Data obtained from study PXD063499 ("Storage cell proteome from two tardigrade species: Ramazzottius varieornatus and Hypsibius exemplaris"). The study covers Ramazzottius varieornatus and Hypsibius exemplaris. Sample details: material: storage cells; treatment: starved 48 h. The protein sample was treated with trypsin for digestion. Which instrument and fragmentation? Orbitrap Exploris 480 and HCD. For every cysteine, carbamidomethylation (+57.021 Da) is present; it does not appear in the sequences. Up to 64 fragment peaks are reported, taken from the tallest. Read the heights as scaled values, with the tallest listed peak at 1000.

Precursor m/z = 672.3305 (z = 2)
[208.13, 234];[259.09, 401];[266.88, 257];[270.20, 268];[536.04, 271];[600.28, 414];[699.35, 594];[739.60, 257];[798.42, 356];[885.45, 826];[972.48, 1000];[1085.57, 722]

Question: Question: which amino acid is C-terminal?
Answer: R (arginine).

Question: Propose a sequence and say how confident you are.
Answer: EELSSVVDFYR (99%)

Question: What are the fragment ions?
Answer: b2+ = 259.09 | y4+ = 600.28 | y5+ = 699.35 | y6+ = 798.42 | y7+ = 885.45 | y8+ = 972.48 | y9+ = 1085.57

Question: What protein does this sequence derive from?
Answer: Lipase (BV898_15715, A0A9X6NIA5, Hypsibius exemplaris), residues 374 to 384.